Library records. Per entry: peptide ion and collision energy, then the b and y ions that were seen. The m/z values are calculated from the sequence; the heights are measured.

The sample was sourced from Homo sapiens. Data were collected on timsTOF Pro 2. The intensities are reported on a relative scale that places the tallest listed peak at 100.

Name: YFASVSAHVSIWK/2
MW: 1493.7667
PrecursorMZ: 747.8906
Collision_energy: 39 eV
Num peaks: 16
311.139 91 b(2)
333.192 93 y(2)
382.176 83 b(3)
533.308 55 y(4)
568.277 62 b(5)
632.377 54 y(5)
655.309 45 b(6)
769.436 48 y(6)
840.473 65 y(7)
863.405 45 b(8)
927.505 82 y(8)
962.473 44 b(9)
1026.573 100 y(9)
1113.605 90 y(10)
1162.589 9 b(11)
1184.642 49 y(11)

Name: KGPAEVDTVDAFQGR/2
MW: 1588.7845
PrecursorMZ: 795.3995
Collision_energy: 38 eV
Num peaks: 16
483.256 66 b(5)
507.267 61 y(4)
578.305 100 y(5)
582.325 60 b(6)
693.331 45 y(6)
697.352 31 b(7)
792.400 24 y(7)
798.399 36 b(8)
893.448 75 y(8)
897.468 41 b(9)
1008.474 97 y(9)
1012.495 44 b(10)
1083.532 60 b(11)
1107.543 55 y(10)
1236.585 53 y(11)
1307.623 37 y(12)

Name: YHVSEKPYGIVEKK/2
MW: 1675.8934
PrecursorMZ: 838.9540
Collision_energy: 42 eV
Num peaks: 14
301.130 100 b(2)
400.198 58 b(3)
487.230 99 b(4)
503.319 64 y(4)
616.273 44 b(5)
744.367 32 b(6)
836.488 59 y(7)
841.420 58 b(7)
933.540 72 y(8)
1061.505 7 b(9)
1061.635 73 y(9)
1190.678 41 y(10)
1277.710 7 y(11)
1376.778 13 y(12)

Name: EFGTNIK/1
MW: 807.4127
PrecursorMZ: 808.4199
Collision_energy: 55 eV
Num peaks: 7
260.197 70 y(2)
374.240 91 y(3)
475.287 100 y(4)
532.309 56 y(5)
549.230 55 b(5)
662.314 52 b(6)
679.377 72 y(6)

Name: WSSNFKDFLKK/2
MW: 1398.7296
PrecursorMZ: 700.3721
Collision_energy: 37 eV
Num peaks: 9
274.119 44 b(2)
622.262 70 b(5)
650.387 26 y(5)
778.482 100 y(6)
925.551 34 y(7)
1039.594 17 y(8)
1126.625 31 y(9)
1213.658 30 y(10)
1253.631 31 b(10)

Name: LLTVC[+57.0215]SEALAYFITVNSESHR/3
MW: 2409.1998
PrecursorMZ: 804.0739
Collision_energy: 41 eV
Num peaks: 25
328.223 55 b(3)
399.210 70 y(3)
427.292 100 b(4)
528.253 31 y(4)
615.284 65 y(5)
674.354 73 b(6)
712.352 83 y(12)^2
729.327 59 y(6)
803.397 41 b(7)
804.412 37 y(14)^2
828.396 68 y(7)
868.934 79 y(15)^2
874.434 11 b(8)
912.450 80 y(16)^2
929.444 45 y(8)
992.465 79 y(17)^2
1041.999 64 y(18)^2
1042.528 50 y(9)
1058.555 30 b(10)
1092.523 64 y(19)^2
1189.596 24 y(10)
1221.618 83 b(11)
1352.659 37 y(11)
1423.696 62 y(12)
1607.818 53 y(14)

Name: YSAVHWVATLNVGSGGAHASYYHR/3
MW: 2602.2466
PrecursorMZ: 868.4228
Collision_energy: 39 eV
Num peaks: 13
559.760 100 y(10)^2
725.337 56 y(5)
744.346 32 b(6)
796.374 60 y(6)
845.408 40 y(16)^2
880.927 61 y(17)^2
914.452 40 b(8)
933.433 56 y(7)
1023.501 45 y(19)^2
1092.030 76 y(20)^2
1141.564 44 y(21)^2
1242.627 36 b(11)
1262.566 39 y(12)

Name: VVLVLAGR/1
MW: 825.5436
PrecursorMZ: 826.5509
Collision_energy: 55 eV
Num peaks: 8
312.228 100 b(3)
411.297 37 b(4)
416.262 66 y(4)
515.330 21 y(5)
524.381 25 b(5)
595.418 32 b(6)
628.414 26 y(6)
652.439 9 b(7)

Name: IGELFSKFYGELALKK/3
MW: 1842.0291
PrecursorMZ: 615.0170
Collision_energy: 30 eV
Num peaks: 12
300.155 41 b(3)
413.239 29 b(4)
560.308 19 b(5)
598.856 58 y(10)^2
642.372 28 y(11)^2
715.906 89 y(12)^2
772.448 61 y(13)^2
836.969 32 y(14)^2
848.969 54 b(15)^2
865.480 100 y(15)^2
1068.609 33 y(9)
1085.567 4 b(9)

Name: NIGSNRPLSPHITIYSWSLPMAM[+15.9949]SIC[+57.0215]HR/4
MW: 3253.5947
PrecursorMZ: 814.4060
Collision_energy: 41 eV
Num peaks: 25
312.178 36 y(2)
472.209 45 y(3)
559.749 37 y(9)^2
587.310 100 b(11)^2
659.807 52 y(11)^2
672.325 21 y(5)
694.376 33 b(13)^2
750.918 57 b(14)^2
819.360 45 y(6)
832.449 51 b(15)^2
852.469 46 b(8)
875.965 54 b(16)^2
877.894 80 y(14)^2
890.397 74 y(7)
939.501 31 b(9)
969.005 28 b(17)^2
1012.521 36 b(18)^2
1021.438 22 y(8)
1118.490 39 y(9)
1173.612 15 b(11)
1231.574 6 y(10)
1258.616 27 y(21)^2
1286.696 46 b(12)
1335.662 33 b(24)^2
1387.744 37 b(13)

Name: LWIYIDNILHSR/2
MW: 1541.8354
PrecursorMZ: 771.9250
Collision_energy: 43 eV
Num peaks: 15
300.171 58 b(2)
399.210 28 y(3)
413.255 67 b(3)
512.294 49 y(4)
576.318 41 b(4)
625.378 38 y(5)
689.402 100 b(5)
739.421 38 y(6)
854.448 47 y(7)
967.532 32 y(8)
1031.556 29 b(8)
1130.595 64 y(9)
1144.640 23 b(9)
1243.679 31 y(10)
1281.699 44 b(10)

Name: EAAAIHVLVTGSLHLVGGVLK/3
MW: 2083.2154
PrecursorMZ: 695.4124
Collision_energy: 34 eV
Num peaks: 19
411.763 100 y(8)^2
456.245 42 b(5)
473.308 78 y(5)
593.304 52 b(6)
685.461 29 y(7)
692.373 47 b(7)
696.932 66 y(14)^2
700.388 52 b(14)^2
805.457 55 b(8)
806.464 70 b(16)^2
814.996 93 y(16)^2
822.520 23 y(8)
871.538 15 y(17)^2
904.525 69 b(9)
907.057 67 y(18)^2
913.020 64 b(19)^2
969.562 37 b(20)^2
1005.573 43 b(10)
1022.636 40 y(10)

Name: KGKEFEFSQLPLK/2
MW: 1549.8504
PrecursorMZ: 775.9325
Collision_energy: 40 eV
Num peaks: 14
357.250 94 y(3)
443.261 39 b(4)
590.330 9 b(5)
685.424 53 y(6)
719.372 69 b(6)
832.493 61 y(7)
866.441 78 b(7)
953.473 65 b(8)
961.535 49 y(8)
1081.531 8 b(9)
1194.615 100 b(10)
1237.646 19 y(10)
1404.752 9 b(12)
1422.763 29 y(12)